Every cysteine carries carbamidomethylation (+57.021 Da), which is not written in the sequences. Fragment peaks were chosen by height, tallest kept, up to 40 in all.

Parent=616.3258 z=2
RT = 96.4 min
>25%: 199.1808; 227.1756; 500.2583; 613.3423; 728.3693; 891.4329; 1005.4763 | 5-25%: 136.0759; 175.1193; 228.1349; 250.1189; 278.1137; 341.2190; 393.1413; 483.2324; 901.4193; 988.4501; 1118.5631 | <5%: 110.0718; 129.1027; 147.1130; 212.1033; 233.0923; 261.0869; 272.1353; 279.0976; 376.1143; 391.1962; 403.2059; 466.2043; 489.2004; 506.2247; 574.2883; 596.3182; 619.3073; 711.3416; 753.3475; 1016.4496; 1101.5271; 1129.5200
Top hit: IINYDLPNNR (very strong, 99%)
PTMs: none
Molecular formula: C54H86N16O17
Calculated mass: 1230.6357 Da
Error: +1.1 ppm
Matched intensity: 93%
Backbone bonds with an ion: 8 of 9
Organism: Homo sapiens
Measured neutral mass: 1230.637 Da
Ion assignments: y8 at 1005.4763, a2 at 199.1808, y5 at 613.3423, y4 at 500.2583, y6 at 728.3693, b2 at 227.1756, y7 at 891.4329, int(NY-CO) at 250.1189, b3 at 341.2190, int(NY) at 278.1137, y4-NH3 at 483.2324, y8-NH3 at 988.4501, int(NYD) at 393.1413, int(IN) at 228.1349, y1 at 175.1193, y9 at 1118.5631, immonium Y at 136.0759, int(INYD) at 506.2247, y5-NH3 at 596.3182, b5 at 619.3073, y9-NH3 at 1101.5271, y6-NH3 at 711.3416, int(PN) at 212.1033, y2-NH3 at 272.1353, y3 at 403.2059, int(YD) at 279.0976, int(INY) at 391.1962

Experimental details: The origin of the sample is Homo sapiens. Recorded for this sample: strain: HEK293T; material: cells; method: Q Exactive, data-dependent MS/MS. Precursor fragmentation: HCD.